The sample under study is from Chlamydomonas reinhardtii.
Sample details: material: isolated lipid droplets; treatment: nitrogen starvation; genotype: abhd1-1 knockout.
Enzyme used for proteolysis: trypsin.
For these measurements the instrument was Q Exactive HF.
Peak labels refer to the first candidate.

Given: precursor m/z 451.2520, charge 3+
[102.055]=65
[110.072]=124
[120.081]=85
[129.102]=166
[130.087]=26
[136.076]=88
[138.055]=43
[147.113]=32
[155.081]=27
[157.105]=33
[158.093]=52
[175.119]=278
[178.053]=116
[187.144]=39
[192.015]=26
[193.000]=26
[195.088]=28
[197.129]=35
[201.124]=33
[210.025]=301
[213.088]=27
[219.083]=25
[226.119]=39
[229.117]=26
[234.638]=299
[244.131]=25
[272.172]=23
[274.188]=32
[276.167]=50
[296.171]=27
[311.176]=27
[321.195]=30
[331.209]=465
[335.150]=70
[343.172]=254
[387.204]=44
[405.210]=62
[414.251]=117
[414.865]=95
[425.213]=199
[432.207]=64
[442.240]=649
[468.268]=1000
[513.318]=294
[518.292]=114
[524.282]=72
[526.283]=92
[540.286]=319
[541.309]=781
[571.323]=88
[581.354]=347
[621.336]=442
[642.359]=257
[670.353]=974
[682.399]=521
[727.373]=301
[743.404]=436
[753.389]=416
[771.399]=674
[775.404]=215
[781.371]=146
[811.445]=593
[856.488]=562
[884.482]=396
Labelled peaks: 175.119 -> y1, 274.188 -> y2, 331.209 -> y3, 468.268 -> y4, 234.638 -> y4^2, 581.354 -> y5, 682.399 -> y6, 811.445 -> y7, 343.172 -> b3, 442.240 -> b4, 541.309 -> b5, 670.353 -> b6, 771.399 -> b7, 884.482 -> b8, 158.093 -> y1-NH3, 425.213 -> b4-NH3, 524.282 -> b5-NH3, 753.389 -> b7-H2O, 513.318 -> a5, 642.359 -> a6, 743.404 -> a7, 856.488 -> a8, 195.088 -> internal HG, 201.124 -> internal EV-CO, 229.117 -> internal EV, 102.055 -> E immonium, 110.072 -> H immonium
Likeliest peptide: RGEVVETLHGVR (secure, 99%)
Molecular formula: C57H98N20O18 | Cleavages seen: 9 of 11 | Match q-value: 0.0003 | Neutral mass: 1350.734 Da | Order not fixed by the main ion series: R1-E3